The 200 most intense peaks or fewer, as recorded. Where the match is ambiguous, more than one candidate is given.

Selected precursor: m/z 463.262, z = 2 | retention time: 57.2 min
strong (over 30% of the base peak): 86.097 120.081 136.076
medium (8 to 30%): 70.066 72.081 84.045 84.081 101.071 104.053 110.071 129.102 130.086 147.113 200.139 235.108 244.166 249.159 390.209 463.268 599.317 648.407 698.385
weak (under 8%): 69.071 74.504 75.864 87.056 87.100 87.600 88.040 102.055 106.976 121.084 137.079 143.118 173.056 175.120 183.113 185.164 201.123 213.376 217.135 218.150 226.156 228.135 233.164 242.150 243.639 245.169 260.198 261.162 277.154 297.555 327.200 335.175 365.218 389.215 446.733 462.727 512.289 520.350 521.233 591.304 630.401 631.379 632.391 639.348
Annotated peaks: 147.113 y1; 218.150 y2; 365.218 y3; 512.289 y4; 599.317 y5; 698.385 y6; 228.135 b2; 327.200 b3; 129.102 y1-18; 130.086 y1-17; 201.123 y2-17; 87.056 a1; 200.139 a2; 235.108 internal-SF; 72.081 immonium V; 84.081 immonium K-17; 86.097 immonium L/I; 120.081 immonium F; 87.100 immonium L/I isotope; 121.084 immonium F isotope
Rank 1: NIVSFFAK [0.50] / NLVSFFAK [0.50]
Mass alone cannot separate the I and L versions.
Observed mass: 924.509 Da

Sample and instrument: This sample is of Maribacter sp. MAR_2009_72 origin. The peptides result from digestion with trypsin. The instrument in this experiment was Q Exactive HF; ions were fragmented by HCD.